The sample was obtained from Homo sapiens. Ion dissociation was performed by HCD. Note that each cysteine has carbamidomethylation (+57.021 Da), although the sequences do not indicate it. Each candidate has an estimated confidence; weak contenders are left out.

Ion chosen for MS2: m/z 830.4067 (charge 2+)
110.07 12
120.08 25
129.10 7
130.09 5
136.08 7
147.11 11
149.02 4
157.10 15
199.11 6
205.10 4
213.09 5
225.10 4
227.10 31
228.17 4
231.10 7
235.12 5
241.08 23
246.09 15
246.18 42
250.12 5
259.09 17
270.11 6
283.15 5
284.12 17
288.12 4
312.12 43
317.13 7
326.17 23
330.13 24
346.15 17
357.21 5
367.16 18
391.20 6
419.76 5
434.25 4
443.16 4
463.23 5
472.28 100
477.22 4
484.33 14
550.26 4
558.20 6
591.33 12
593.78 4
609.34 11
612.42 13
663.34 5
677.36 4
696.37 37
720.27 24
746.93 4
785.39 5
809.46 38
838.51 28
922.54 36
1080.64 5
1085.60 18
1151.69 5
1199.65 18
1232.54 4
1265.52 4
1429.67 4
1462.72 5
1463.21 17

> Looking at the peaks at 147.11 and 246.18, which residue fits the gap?
The step is 99.07; valine (V) has residue mass 99.07 and matches it.

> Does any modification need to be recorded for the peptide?
No, nothing to report.

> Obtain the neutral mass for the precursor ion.
1658.799 Da; that is (m/z − 1.00728) times 2.

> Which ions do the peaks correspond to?
147.11 → y1 +K
246.18 → y2 +V
472.28 → y4 +PE
609.34 → y5 +H
696.37 → y6 +S
809.46 → y7 +L
922.54 → y8 +L
1085.60 → y9 +Y
1199.65 → y10 +N
259.09 → b2 +EE
330.13 → b3 +A
129.10 → y1-H2O
130.09 → y1-NH3
228.17 → y2-H2O
357.21 → y3-H2O
591.33 → y5-H2O
241.08 → b2-H2O
312.12 → b3-H2O
443.16 → b4-H2O
720.27 → b6-H2O
231.10 → a2
199.11 → int. PE-CO
225.10 → int. SH
227.10 → int. PE
235.12 → int. HP
246.09 → int. MN
317.13 → int. AMN
326.17 → int. PEV
391.20 → int. NYL
463.23 → int. HPEV
110.07 → immonium H
136.08 → immonium Y

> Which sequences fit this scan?
EEAMNYLLSHPEVK (confidence 0.99)

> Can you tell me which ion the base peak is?
The peak at m/z 472.28 is the ion y4, which here means the last 4 residues (PEVK), charge 1+.

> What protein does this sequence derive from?
Acyl-coenzyme A thioesterase 2, mitochondrial (ACOT2, P49753), residues 271 to 284.

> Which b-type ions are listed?
b2 and b3.